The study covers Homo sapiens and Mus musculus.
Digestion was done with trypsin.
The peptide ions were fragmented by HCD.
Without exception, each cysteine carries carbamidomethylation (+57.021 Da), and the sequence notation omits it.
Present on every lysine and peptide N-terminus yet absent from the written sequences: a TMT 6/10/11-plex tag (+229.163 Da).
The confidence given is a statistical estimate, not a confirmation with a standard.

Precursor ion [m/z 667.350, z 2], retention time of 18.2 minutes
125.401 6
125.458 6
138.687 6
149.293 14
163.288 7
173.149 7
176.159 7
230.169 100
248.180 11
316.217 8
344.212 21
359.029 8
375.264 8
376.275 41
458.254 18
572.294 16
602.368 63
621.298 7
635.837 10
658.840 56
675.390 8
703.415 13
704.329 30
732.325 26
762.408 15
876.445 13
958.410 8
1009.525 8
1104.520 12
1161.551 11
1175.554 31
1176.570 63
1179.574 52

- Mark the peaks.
  376.275 y1
602.368 y3
762.408 y4
876.445 y5
344.212 b1
458.254 b2
572.294 b3
732.325 b4
958.410 b6
316.217 a1
704.329 a4
658.840 prec-NH3(2+)
230.169 cleaved tag

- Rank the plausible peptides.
  NNNCPEK
Confidence in the match: high, 99%

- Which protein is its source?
  Collagen alpha-2(VI) chain (COL6A2, P12110, Homo sapiens), residues 34 to 40; number of other genes with the same peptide: 1.